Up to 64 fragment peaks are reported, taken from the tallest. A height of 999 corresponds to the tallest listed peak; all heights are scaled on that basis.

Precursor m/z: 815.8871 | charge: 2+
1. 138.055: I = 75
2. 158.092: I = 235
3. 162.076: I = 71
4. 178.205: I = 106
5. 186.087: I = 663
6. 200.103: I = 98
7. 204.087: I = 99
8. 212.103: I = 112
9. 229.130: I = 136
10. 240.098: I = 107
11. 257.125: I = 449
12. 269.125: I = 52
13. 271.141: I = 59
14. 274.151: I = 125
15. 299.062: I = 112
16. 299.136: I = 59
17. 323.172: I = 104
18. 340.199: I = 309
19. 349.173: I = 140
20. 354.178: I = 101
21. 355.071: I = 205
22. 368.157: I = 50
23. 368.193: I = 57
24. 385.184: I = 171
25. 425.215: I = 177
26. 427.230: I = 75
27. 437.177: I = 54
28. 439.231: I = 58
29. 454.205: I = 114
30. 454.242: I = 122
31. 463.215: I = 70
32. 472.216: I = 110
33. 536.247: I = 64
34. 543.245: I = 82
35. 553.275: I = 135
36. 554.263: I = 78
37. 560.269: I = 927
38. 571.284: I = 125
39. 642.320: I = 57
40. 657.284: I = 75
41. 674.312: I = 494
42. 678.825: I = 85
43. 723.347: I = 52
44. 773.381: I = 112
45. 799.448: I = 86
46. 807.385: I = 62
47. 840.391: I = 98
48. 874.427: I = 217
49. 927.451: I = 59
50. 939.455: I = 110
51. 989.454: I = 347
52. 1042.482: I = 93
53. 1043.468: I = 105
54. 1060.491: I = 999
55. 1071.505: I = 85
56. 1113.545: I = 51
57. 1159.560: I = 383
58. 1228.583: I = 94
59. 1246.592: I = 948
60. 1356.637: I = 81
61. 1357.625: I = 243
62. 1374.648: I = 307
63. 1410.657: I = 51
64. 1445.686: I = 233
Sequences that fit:
1. NAAQSVADTVNPNKSD (prob. 0.99)
Mods: none
Chemical formula: C65H107N21O28
Precursor error: +0.1 ppm
Intensity explained: 86%
Cleavages seen: 12 of 15
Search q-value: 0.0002
Measured neutral mass: 1629.760 Da
Order taken from the database: N1-A2, K14-D16
Ions assigned: 158.092 -> a(2); 186.087 -> b(2); 200.103 -> int. AQ; 212.103 -> int. NP; 229.130 -> a(3); 240.098 -> b(3)-NH3; 257.125 -> b(3); 271.141 -> int. AAQ; 340.199 -> int. PNK; 349.173 -> y(3); 368.157 -> b(4)-NH3; 385.184 -> b(4); 425.215 -> int. VNPN; 427.230 -> int. PNKS; 454.205 -> b(5)-H2O; 454.242 -> int. NPNK; 463.215 -> y(4); 472.216 -> b(5); 543.245 -> y(5)-NH3; 553.275 -> b(6)-H2O; 554.263 -> b(6)-NH3; 560.269 -> y(5); 571.284 -> b(6); 642.320 -> b(7); 657.284 -> y(6)-NH3; 674.312 -> y(6); 678.825 -> y(13)-H2O^2; 723.347 -> y(14)^2; 773.381 -> y(7); 840.391 -> b(9)-H2O; 874.427 -> y(8); 939.455 -> b(10)-H2O; 989.454 -> y(9); 1042.482 -> y(10)-H2O; 1043.468 -> y(10)-NH3; 1060.491 -> y(10); 1071.505 -> b(11); 1159.560 -> y(11); 1228.583 -> y(12)-H2O; 1246.592 -> y(12); 1356.637 -> y(13)-H2O; 1357.625 -> y(13)-NH3; 1374.648 -> y(13); 1445.686 -> y(14)

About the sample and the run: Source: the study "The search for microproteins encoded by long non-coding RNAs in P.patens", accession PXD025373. Source organism: Physcomitrium patens. Experimental condition: material: gametophore; extract: endogenous peptides. The peptides were analyzed without enzymatic digestion. Spectra from Q Exactive HF, fragmentation method HCD.